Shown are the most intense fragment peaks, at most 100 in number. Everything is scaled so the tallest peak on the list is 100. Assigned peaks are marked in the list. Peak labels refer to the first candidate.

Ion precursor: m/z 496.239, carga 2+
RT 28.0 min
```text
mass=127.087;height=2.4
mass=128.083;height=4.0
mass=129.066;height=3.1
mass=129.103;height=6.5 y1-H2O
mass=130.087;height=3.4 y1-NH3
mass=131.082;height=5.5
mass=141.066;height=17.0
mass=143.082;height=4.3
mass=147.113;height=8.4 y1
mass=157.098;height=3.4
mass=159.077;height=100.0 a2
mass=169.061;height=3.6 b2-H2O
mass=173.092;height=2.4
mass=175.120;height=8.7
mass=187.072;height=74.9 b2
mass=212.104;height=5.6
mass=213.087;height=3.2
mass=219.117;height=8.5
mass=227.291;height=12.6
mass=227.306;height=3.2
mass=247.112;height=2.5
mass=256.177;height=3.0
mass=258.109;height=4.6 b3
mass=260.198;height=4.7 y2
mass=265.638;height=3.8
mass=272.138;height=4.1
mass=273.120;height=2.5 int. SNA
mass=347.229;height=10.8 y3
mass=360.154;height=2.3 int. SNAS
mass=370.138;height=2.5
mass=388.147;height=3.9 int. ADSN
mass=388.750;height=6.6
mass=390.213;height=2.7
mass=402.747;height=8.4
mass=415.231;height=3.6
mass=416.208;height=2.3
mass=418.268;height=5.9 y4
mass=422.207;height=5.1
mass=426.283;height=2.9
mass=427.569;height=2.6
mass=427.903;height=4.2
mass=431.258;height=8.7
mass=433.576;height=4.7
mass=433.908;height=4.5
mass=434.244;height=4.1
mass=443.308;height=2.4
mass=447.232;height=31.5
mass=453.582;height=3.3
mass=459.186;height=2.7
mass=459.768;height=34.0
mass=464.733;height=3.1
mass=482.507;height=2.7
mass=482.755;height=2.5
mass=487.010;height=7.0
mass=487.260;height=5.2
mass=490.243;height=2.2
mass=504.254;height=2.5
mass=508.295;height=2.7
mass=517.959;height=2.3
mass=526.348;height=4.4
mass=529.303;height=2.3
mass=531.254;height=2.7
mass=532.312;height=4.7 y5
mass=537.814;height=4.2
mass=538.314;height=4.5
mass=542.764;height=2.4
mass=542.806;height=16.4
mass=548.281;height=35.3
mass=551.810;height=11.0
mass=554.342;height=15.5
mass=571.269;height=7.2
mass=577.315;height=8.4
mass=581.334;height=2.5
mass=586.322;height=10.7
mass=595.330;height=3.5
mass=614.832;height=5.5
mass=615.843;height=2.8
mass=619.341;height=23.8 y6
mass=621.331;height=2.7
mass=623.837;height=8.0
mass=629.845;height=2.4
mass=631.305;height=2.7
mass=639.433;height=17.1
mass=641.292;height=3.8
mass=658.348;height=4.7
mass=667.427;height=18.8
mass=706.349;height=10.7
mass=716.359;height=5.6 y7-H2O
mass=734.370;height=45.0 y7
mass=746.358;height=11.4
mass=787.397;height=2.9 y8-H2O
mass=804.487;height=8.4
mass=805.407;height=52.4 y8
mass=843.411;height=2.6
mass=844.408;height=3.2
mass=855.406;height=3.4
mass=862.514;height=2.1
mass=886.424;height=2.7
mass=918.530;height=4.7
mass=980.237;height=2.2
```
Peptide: DAADSNASLK (prob. 99%)
Elemental formula: C39H66N12O18; Bonds covered: 8 of 9; Precursor neutral mass: 990.463 Da

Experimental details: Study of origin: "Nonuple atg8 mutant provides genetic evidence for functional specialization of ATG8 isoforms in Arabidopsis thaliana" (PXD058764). Biological source: Arabidopsis thaliana. Experimental condition: strain: Col-0; material: seedlings, 7-day-old; extract: streptavidin pull-down of biotinylated proteins, on-bead trypsin digest. Digest: trypsin. The peptide ions were fragmented by HCD; the mass spectrometer was Orbitrap Exploris 480.